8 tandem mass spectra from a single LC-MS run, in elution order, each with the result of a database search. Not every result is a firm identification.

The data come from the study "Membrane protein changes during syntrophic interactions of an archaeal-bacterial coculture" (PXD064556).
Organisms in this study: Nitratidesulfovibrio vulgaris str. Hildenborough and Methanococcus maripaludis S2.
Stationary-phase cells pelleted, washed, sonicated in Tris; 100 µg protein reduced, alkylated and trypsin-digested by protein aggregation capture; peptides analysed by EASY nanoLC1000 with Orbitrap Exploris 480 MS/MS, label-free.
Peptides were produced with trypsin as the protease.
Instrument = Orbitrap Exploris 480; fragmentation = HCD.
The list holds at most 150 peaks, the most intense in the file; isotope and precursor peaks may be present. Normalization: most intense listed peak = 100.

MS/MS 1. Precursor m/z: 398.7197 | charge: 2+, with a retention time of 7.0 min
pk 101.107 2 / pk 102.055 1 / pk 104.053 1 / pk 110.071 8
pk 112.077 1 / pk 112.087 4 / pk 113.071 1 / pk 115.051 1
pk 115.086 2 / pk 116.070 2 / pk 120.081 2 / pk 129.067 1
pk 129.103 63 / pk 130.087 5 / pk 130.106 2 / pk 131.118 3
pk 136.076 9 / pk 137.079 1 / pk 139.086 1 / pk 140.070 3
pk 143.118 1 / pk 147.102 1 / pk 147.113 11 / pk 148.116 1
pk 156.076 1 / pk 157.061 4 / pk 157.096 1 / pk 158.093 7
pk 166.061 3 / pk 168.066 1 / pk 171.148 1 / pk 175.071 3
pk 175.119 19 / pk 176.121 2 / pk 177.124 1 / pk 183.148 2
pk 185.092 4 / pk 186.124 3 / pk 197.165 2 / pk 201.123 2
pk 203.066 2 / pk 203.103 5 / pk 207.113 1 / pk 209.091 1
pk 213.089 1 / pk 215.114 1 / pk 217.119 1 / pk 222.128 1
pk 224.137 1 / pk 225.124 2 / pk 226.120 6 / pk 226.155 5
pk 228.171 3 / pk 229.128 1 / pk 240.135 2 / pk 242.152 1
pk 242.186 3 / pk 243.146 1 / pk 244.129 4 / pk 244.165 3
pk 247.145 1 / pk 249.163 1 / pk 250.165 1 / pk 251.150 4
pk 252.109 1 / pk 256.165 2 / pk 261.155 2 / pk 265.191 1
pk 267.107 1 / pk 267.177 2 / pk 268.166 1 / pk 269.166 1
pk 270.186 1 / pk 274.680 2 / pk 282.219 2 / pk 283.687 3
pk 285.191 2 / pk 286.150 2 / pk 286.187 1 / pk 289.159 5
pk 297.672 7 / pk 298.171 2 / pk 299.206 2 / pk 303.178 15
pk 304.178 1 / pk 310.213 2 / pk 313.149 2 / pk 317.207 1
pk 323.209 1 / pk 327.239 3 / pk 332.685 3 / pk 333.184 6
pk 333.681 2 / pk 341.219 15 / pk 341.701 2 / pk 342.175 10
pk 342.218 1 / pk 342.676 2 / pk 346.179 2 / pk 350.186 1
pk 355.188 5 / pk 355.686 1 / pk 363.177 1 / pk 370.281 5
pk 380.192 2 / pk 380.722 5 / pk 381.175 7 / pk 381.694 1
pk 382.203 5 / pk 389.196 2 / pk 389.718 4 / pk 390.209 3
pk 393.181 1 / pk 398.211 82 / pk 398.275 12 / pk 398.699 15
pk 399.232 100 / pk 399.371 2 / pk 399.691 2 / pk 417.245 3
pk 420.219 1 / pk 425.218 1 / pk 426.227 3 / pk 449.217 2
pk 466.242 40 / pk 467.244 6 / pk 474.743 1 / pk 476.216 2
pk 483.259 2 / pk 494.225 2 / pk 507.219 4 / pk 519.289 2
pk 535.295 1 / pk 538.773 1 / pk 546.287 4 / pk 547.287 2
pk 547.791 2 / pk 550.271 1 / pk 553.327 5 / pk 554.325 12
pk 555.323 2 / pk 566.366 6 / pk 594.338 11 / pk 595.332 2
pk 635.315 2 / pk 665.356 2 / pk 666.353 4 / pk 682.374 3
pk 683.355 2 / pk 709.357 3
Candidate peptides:
#1 IHEVGNK	favoured
#2 LHEVGNK	outside chance
The sequence fits with Ile and with Leu.
Annotated peaks for the leading candidate: 101.107 (imm. K), 102.055 (imm. E), 110.071 (imm. H), 129.103 (y1-H2O), 130.087 (y1-NH3), 130.106 (y1-H2O 13C), 147.113 (y1), 148.116 (y1 13C), 240.135 (b4++), 243.146 (y2-H2O), 244.129 (y2-NH3), 251.150 (b2), 261.155 (y2), 342.175 (y6++), 342.676 (y6++ 13C), 380.192 (b3), 389.718 (p-H2O++), 390.209 (p-NH3++), 399.232 (y4-H2O), 417.245 (y4), 546.287 (y5), 547.287 (y5 13C)

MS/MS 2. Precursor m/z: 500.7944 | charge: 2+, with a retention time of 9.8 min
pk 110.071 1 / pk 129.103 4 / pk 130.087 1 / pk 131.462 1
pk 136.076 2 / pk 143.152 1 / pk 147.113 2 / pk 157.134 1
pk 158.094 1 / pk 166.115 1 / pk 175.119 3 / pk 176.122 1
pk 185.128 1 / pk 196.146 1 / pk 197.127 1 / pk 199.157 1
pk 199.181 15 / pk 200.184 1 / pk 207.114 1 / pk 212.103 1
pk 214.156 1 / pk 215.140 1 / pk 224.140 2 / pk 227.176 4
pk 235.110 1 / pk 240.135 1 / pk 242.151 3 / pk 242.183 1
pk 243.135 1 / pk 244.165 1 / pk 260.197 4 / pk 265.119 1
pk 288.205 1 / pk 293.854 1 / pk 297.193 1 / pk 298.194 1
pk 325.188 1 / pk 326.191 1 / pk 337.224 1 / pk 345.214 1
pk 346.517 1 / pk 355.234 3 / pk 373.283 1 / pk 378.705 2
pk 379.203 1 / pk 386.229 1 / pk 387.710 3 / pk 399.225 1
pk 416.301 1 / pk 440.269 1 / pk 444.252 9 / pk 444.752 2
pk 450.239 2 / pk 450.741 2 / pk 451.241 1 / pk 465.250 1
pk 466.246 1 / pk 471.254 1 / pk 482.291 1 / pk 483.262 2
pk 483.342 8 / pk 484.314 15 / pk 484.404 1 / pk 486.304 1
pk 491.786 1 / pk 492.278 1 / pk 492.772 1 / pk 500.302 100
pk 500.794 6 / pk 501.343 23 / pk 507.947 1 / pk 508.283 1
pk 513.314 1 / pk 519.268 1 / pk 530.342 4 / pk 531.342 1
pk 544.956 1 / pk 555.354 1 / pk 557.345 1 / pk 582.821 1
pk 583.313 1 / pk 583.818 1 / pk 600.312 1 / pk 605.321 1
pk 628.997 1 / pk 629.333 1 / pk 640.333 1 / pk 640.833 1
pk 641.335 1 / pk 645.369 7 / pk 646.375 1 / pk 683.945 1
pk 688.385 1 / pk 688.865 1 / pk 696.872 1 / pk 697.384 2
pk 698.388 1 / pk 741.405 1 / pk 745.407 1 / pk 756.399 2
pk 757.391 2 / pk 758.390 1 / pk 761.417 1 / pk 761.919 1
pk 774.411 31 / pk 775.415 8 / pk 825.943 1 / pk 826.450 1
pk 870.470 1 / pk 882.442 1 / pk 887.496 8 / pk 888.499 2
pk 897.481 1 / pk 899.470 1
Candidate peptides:
#1 IIEDNKIR	probable
#2 LLEDKNLR	outside chance
Different peptides fit this precursor.
Explained intensity: 36%; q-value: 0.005; Species: Methanococcus maripaludis
Annotated peaks for the leading candidate: 158.094 (y1-NH3), 175.119 (y1), 176.122 (y1 13C), 199.181 (a2), 200.184 (a2 13C), 215.140 (int. IE-CO), 227.176 (b2), 243.135 (int. IE), 288.205 (y2), 378.705 (y6-H2O++), 379.203 (y6-H2O++ 13C), 387.710 (y6++), 416.301 (y3), 444.252 (y7++), 444.752 (y7++ 13C), 471.254 (int. DNKI), 491.786 (p-H2O++), 492.278 (p-NH3++), 500.794 (p++), 513.314 (y4-NH3), 530.342 (y4), 531.342 (y4 13C), 645.369 (y5), 646.375 (y5 13C), 756.399 (y6-H2O), 757.391 (y6-NH3), 758.390 (y6-NH3 13C), 774.411 (y6), 775.415 (y6 13C), 870.470 (y7-NH3), 887.496 (y7), 888.499 (y7 13C)
Apparently also in the isolation window: QKGMAPLTR [z=2] - 486.304 (y4), 557.345 (y5), 688.385 (y6), 745.407 (y7)

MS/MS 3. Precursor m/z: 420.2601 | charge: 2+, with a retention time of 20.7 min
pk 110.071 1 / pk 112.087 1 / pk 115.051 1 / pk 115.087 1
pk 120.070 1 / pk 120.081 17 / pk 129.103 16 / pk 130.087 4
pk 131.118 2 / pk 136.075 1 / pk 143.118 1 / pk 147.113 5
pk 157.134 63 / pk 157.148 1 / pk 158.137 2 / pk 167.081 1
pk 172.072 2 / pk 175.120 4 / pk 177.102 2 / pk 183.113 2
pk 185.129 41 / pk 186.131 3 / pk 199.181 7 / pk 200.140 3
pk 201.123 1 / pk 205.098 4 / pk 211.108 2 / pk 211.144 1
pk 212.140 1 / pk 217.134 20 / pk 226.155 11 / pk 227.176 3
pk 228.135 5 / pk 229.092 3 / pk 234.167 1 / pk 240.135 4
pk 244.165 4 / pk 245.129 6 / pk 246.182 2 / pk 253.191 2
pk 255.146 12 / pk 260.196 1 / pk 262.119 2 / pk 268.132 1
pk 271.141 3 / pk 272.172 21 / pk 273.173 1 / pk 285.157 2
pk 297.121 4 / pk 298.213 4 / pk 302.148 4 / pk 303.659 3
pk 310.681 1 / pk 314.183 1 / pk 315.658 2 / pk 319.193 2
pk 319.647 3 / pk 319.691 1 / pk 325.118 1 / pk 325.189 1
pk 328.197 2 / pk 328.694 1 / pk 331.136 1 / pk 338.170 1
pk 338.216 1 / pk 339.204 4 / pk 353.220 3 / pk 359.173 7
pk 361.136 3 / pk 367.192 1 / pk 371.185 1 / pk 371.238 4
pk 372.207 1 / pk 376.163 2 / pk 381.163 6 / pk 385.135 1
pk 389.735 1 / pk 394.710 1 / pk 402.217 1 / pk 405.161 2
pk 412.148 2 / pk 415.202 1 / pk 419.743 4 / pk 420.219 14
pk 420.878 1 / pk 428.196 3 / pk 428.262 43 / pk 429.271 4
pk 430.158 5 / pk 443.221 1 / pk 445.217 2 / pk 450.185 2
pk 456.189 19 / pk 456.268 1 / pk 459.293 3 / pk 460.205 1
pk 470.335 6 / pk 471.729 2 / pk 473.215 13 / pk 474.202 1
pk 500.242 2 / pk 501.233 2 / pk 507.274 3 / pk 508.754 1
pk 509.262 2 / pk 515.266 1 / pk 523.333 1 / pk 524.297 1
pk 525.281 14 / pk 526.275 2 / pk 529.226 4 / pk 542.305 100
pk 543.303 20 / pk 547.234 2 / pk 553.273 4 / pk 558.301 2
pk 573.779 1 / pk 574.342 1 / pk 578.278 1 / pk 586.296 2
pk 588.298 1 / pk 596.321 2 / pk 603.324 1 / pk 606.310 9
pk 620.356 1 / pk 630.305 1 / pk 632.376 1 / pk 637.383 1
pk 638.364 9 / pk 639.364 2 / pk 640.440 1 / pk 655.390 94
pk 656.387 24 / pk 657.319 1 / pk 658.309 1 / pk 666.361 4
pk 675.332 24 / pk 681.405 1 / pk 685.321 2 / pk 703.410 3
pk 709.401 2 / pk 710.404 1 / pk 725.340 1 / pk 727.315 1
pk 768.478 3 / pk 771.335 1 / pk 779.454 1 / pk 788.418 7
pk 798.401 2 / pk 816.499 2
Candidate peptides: unknown

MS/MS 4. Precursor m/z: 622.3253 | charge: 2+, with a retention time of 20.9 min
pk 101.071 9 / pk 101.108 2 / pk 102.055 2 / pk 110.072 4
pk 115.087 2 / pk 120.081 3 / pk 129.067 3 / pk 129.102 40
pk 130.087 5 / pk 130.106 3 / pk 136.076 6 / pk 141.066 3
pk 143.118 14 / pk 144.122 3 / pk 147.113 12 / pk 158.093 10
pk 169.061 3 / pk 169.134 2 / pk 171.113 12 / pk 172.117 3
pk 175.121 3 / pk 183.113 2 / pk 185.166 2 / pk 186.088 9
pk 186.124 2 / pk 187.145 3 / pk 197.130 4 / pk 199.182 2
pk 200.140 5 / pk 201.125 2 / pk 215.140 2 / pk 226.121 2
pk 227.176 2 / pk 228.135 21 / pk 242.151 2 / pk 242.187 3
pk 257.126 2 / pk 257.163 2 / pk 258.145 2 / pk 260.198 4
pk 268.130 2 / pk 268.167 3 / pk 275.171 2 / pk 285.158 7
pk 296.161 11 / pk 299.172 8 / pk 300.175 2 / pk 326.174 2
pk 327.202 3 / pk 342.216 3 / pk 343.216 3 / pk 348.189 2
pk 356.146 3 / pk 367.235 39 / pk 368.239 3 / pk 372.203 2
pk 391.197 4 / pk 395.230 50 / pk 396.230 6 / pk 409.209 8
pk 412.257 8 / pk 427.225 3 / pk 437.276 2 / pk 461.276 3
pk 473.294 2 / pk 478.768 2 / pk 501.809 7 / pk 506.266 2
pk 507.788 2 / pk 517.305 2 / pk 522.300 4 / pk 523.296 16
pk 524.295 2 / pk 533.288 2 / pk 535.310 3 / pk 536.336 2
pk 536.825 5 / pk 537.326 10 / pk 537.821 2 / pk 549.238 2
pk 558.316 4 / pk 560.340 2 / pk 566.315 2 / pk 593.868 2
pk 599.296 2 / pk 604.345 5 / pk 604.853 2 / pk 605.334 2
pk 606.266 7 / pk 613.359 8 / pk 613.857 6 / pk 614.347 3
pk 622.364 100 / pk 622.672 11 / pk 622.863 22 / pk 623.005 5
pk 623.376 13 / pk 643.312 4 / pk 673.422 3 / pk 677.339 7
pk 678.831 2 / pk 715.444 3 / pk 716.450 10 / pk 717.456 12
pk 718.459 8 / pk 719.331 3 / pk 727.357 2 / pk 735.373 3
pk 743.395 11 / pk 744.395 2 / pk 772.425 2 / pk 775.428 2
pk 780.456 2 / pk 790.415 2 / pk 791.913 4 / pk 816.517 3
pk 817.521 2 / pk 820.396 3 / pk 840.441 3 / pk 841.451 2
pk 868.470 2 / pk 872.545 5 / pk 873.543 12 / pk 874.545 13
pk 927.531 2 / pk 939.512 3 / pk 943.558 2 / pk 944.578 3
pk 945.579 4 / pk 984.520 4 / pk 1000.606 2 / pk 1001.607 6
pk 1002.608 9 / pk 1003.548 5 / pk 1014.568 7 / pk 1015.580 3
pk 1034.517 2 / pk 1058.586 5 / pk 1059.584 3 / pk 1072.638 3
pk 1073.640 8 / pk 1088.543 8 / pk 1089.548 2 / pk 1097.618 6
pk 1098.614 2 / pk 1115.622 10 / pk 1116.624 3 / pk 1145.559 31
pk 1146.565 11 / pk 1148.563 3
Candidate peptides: none found

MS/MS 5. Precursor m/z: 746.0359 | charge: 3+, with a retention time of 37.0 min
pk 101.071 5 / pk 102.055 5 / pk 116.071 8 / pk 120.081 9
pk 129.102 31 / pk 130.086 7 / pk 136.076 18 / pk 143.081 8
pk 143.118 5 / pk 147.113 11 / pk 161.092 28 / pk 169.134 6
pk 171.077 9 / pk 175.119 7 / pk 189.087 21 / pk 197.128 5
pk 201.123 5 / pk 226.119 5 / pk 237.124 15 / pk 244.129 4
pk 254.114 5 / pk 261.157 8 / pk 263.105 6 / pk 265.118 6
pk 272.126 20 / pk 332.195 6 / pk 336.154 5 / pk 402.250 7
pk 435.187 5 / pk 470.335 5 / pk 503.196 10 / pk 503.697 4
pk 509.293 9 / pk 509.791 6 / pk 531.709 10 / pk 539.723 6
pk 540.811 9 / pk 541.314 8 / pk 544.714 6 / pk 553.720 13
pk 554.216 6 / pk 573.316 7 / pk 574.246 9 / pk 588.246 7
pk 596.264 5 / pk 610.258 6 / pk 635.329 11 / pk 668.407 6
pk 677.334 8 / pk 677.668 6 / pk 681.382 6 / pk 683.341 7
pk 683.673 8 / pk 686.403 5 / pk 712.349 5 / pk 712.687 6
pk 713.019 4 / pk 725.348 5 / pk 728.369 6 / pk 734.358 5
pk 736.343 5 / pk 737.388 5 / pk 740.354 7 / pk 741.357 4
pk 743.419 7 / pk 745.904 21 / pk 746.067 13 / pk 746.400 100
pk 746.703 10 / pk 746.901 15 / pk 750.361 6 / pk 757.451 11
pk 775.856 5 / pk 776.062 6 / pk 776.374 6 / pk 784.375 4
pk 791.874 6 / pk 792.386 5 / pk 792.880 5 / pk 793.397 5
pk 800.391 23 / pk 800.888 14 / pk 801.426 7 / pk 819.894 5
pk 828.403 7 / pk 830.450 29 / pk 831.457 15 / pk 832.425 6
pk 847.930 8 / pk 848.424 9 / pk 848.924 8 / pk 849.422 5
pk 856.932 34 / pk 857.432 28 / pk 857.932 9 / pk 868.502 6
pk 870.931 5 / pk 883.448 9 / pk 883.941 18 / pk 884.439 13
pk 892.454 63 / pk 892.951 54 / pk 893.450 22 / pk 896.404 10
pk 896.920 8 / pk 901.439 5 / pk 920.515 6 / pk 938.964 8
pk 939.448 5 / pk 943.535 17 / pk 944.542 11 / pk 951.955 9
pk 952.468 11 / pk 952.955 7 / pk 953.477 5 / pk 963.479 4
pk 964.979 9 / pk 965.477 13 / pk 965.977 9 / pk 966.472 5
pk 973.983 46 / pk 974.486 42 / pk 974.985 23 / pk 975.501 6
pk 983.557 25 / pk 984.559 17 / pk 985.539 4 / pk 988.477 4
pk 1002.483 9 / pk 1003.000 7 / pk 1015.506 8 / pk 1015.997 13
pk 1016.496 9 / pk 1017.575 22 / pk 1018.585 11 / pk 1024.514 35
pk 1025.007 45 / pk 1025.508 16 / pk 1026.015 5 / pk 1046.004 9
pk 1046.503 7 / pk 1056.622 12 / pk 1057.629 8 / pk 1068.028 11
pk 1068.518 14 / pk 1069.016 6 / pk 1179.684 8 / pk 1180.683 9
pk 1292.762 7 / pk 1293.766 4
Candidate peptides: unassigned
A peptide near this m/z would explain some peaks: RVGEILSLDPVLISNQVVQR [z=3] - 175.119 (y1), 668.407 (b6), 743.419 (y6), 830.450 (y7), 943.535 (y8), 983.557 (b9), 1056.622 (y9), 1292.762 (b12)

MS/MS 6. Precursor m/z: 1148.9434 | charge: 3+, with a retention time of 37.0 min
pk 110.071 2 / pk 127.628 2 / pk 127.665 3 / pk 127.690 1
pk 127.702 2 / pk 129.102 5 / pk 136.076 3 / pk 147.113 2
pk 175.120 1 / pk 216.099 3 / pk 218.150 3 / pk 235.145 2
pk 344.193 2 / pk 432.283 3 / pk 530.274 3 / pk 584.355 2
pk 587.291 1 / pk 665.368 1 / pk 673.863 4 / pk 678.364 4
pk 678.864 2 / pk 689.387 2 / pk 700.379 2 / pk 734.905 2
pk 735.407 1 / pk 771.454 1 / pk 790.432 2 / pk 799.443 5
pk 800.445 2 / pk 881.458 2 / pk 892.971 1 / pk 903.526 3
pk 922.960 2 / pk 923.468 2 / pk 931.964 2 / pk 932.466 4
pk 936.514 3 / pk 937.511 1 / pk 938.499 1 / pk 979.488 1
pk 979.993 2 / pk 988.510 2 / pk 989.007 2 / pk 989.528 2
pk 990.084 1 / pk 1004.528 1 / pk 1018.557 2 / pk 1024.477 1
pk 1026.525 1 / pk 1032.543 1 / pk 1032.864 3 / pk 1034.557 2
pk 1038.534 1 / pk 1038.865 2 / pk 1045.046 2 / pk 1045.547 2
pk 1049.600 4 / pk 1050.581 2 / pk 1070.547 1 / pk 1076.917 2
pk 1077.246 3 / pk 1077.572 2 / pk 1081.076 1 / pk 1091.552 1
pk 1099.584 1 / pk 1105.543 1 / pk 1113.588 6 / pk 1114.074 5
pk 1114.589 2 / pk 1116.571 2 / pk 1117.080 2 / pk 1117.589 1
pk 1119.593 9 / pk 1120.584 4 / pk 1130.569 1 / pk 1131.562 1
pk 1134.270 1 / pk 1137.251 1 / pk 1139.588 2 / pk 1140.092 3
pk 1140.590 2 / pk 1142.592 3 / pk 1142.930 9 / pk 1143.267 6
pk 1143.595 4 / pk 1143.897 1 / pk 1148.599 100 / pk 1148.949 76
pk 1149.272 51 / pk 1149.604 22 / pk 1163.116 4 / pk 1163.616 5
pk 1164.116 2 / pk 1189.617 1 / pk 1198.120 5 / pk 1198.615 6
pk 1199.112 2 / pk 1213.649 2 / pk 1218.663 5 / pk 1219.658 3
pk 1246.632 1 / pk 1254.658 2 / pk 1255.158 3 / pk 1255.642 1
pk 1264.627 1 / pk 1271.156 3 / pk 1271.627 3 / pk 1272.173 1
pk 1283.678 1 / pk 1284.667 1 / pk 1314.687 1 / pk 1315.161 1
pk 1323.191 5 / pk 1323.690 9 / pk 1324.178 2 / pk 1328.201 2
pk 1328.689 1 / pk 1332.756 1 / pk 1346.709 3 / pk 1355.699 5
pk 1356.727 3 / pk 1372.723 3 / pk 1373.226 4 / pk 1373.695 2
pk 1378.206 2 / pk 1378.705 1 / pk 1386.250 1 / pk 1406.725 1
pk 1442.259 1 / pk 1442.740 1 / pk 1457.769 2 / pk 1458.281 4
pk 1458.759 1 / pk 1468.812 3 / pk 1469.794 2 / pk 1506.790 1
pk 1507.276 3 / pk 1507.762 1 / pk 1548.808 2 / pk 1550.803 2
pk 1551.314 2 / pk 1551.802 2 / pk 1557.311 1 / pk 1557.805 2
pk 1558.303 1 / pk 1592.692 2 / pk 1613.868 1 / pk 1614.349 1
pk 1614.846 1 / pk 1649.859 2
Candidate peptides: no reliable match

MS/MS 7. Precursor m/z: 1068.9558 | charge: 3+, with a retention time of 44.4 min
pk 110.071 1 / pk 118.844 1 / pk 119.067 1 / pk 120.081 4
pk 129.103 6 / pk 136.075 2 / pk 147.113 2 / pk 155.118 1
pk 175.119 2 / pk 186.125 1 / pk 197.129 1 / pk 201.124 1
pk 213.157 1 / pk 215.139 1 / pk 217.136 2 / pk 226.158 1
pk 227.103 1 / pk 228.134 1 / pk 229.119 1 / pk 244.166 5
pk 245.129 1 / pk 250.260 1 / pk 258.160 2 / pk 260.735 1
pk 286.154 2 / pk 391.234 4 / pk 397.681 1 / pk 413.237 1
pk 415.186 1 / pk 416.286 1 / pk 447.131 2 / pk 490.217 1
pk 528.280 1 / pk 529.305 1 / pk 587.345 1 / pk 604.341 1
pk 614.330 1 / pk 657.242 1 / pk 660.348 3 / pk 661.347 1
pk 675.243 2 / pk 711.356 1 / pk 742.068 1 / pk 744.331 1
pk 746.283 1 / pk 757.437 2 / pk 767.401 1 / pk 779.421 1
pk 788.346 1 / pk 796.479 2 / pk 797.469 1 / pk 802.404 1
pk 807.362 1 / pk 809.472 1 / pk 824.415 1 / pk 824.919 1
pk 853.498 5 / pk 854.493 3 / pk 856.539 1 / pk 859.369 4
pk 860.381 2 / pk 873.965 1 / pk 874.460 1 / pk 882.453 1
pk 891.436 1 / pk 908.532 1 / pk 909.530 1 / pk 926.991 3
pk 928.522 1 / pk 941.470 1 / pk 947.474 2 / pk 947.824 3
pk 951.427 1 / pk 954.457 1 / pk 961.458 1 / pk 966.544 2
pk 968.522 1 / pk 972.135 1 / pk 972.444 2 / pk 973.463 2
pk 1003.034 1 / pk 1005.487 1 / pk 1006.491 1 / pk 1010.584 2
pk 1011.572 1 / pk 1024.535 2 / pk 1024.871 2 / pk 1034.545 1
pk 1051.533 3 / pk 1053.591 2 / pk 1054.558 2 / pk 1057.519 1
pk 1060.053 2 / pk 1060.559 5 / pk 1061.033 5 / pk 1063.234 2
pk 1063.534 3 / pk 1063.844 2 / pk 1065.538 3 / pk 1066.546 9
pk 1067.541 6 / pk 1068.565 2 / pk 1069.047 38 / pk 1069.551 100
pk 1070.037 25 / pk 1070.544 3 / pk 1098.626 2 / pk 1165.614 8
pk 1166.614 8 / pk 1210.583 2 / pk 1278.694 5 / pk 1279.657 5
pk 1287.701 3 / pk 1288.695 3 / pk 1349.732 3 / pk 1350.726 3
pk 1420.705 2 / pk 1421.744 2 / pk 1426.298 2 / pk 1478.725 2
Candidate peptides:
#1 LLKEALNEVPLEKIDLVSFSLGPGLGPSLR	uncertain
Annotated peaks: 120.081 (imm. F), 175.119 (y1), 228.134 (y4-NH3++), 529.305 (y5), 796.479 (y8), 853.498 (y9), 928.522 (y18++), 1010.584 (b9), 1053.591 (y11), 1287.701 (y13), 1288.695 (y13 13C)

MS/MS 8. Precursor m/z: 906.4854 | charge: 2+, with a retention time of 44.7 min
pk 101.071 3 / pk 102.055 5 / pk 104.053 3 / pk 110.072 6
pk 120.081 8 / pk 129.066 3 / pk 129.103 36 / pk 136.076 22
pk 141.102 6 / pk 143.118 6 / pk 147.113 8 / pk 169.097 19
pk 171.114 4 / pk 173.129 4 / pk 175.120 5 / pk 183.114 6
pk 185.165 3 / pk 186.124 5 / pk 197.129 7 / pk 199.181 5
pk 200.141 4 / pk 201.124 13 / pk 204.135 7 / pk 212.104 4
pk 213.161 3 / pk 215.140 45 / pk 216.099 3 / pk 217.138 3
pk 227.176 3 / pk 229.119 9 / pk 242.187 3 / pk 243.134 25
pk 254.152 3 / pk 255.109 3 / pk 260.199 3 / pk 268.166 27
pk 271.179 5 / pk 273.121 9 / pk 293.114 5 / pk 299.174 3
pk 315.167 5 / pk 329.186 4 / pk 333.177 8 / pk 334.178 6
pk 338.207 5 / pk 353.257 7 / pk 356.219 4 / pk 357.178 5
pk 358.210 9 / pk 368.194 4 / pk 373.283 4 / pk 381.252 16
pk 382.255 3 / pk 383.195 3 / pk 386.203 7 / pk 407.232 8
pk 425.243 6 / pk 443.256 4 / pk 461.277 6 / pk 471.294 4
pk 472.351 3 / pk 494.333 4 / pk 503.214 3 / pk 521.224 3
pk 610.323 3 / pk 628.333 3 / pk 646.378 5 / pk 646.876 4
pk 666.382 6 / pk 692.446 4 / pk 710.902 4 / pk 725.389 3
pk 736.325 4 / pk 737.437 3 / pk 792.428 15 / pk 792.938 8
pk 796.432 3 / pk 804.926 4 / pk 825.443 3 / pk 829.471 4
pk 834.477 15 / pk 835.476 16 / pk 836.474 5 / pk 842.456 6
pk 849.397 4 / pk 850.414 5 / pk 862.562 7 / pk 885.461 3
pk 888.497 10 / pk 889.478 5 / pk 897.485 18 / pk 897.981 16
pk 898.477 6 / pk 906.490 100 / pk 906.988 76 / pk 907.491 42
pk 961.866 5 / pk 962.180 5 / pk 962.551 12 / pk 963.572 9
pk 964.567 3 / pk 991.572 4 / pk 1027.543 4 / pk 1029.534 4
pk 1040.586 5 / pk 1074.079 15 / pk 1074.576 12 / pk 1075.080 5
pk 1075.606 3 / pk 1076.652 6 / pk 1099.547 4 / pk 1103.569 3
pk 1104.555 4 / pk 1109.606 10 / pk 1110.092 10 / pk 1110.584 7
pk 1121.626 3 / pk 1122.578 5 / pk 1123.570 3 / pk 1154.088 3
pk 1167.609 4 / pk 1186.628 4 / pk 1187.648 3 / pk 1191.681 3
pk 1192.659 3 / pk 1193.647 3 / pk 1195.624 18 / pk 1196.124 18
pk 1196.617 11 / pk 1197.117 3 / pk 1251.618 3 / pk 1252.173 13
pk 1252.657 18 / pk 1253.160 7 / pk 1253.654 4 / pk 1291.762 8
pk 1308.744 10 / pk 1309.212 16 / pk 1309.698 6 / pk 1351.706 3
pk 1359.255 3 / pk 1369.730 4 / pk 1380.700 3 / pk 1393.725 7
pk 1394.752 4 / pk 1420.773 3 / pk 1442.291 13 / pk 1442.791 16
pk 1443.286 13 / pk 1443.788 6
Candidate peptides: not identified
A peptide near this m/z would explain some peaks: EILSAGGIPAVIIGDAPGIKDKDAMAEEGLGYVLIK [z=4] - 147.113 (y1), 243.134 (b2), 260.199 (y2), 356.219 (b3), 373.283 (y3), 472.351 (y4), 628.333 (b7), 1291.762 (b14)